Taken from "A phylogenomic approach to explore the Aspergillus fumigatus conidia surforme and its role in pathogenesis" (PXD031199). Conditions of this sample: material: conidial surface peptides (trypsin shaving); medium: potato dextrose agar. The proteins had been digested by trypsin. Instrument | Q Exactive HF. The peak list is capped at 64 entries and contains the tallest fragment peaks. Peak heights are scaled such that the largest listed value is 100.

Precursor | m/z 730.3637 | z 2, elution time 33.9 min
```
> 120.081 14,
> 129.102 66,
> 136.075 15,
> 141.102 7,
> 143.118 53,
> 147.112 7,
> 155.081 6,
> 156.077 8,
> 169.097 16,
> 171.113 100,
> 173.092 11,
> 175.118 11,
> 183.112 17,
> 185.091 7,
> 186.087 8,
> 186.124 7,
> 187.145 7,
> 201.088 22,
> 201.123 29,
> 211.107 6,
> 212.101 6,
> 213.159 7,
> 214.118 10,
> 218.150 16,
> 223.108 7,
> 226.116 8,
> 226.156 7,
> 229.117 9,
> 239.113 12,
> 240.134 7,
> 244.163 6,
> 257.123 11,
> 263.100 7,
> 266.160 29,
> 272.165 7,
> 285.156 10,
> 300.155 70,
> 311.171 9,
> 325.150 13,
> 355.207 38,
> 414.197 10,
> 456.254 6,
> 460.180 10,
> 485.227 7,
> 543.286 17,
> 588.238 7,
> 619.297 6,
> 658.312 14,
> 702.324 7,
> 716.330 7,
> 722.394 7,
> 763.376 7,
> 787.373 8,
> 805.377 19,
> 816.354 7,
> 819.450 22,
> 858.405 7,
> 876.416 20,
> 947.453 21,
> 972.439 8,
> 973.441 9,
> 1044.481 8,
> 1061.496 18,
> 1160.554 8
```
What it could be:
#1 VAEVNAAFDSTHKA: confident
Modified residues: none
Elemental formula: C63H98N18O22
Theoretical neutral mass: 1458.7103 Da
Share of listed intensity explained: 63%
Cleavages seen: 11 of 13
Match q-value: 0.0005
From protein: Hydrophobic surface binding protein A-domain-containing protein (ALT_0314, A0AAN6BRX2)
Protein positions: 159-172
Neutral mass: 1458.713 Da
Residues the ladder does not order: V1-A2, K13-A14
Matched peaks:
```
> 120.081 14 <F immonium>,
> 129.102 66 <?>,
> 136.075 15 <?>,
> 141.102 7 <?>,
> 143.118 53 <a2>,
> 147.112 7 <?>,
> 155.081 6 <?>,
> 156.077 8 <?>,
> 169.097 16 <?>,
> 171.113 100 <b2>,
> 173.092 11 <int AE-CO>,
> 175.118 11 <?>,
> 183.112 17 <?>,
> 185.091 7 <?>,
> 186.087 8 <int NA>,
> 186.124 7 <int VN-CO>,
> 187.145 7 <?>,
> 201.088 22 <int AE>,
> 201.123 29 <y2-NH3>,
> 211.107 6 <int EV-H2O>,
> 212.101 6 <?>,
> 213.159 7 <?>,
> 214.118 10 <int VN>,
> 218.150 16 <y2>,
> 223.108 7 <?>,
> 226.116 8 <?>,
> 226.156 7 <?>,
> 229.117 9 <int EV>,
> 239.113 12 <int TH>,
> 240.134 7 <?>,
> 244.163 6 <?>,
> 257.123 11 <int NAA>,
> 263.100 7 <int FD>,
> 266.160 29 <int HK>,
> 272.165 7 <?>,
> 285.156 10 <int VNA>,
> 300.155 70 <b3>,
> 311.171 9 <?>,
> 325.150 13 <?>,
> 355.207 38 <y3>,
> 414.197 10 <int AEVN>,
> 456.254 6 <y4>,
> 460.180 10 <?>,
> 485.227 7 <?>,
> 543.286 17 <y5>,
> 588.238 7 <?>,
> 619.297 6 <?>,
> 658.312 14 <y6>,
> 702.324 7 <?>,
> 716.330 7 <?>,
> 722.394 7 <?>,
> 763.376 7 <?>,
> 787.373 8 <y7-H2O>,
> 805.377 19 <y7>,
> 816.354 7 <?>,
> 819.450 22 <?>,
> 858.405 7 <y8-H2O>,
> 876.416 20 <y8>,
> 947.453 21 <y9>,
> 972.439 8 <?>,
> 973.441 9 <?>,
> 1044.481 8 <?>,
> 1061.496 18 <y10>,
> 1160.554 8 <y11>
```